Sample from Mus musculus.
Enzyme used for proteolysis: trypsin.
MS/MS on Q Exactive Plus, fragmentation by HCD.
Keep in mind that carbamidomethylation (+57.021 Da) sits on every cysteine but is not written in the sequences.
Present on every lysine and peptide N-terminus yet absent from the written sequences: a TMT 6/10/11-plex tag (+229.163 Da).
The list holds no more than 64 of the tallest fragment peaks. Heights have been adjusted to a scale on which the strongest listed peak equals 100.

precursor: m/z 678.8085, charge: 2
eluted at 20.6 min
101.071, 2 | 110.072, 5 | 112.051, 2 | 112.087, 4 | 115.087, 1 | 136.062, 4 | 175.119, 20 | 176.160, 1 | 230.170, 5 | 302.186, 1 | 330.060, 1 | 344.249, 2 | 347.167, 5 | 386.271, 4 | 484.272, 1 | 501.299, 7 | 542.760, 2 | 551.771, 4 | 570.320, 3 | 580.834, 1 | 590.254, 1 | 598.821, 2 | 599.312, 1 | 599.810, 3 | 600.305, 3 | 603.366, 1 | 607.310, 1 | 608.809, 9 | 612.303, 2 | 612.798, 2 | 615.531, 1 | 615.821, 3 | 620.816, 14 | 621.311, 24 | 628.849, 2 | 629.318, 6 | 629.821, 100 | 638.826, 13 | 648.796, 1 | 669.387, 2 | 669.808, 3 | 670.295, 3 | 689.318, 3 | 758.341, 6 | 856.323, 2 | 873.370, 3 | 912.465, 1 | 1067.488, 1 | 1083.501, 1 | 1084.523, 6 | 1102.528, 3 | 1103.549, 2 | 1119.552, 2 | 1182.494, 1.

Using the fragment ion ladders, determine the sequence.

Precursor m/z = 678.8085, charge = 2+, neutral mass = 1355.602 Da.

y series, read from the C-terminus, beginning at water plus a proton (19.018):
y1 175.119: +156.101 = R
y3 347.167: +172.048 = a gap that may be D + G (this step gives no order)
y 590.254: +243.087 = a gap that may be D + Q, or E + N, or G + W (this step gives no order)
y 689.318: +99.064 = V
y 856.323: +167.005 = S(+79.97)
Last y ion to whole peptide (MH+): 500.29 = a gap that may be D + R, after taking off the terminal +229.16 (this step gives no order)

The b series goes from the N-terminus, and its starting value is a proton (1.007):
b1 386.271: +385.264 = R with the terminal +229.16
b2 501.299: +115.028 = D
b 1067.488: +566.189 = residues left unassigned
Final b -> MH+ less water: 271.11 = a gap that may be D + R (this step gives no order)

Between the cleavages of b 1067.488 and y 347.167, by the precursor mass: 57.04 = G
Between the cleavages of b 1067.488 and y 175.119, by the precursor mass: 115.01 = D

Combined: RDS(ph)V{243.087}GDR. These steps give only the mass of each gap.

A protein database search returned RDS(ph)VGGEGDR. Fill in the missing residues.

243.087: GGE, 243.086 by calculation
The peptide's calculated mass is 1355.603 Da.

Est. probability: 99%
Labelled peaks: R-17 immonium 112.087, y1 175.119, tag ion 230.170, y3 347.167, b1 386.271, b2-17 484.272, b2 501.299, b9-98^2 542.760, b3-98 570.320, y6 590.254, parent-98^2 629.821, b4-98 669.387, parent-18^2 669.808, parent-17^2 670.295, y7 689.318, y8-98 758.341, y8 856.323, y9-98 873.370, b7-98 912.465, b8 1067.488, b9-98 1084.523, b9 1182.494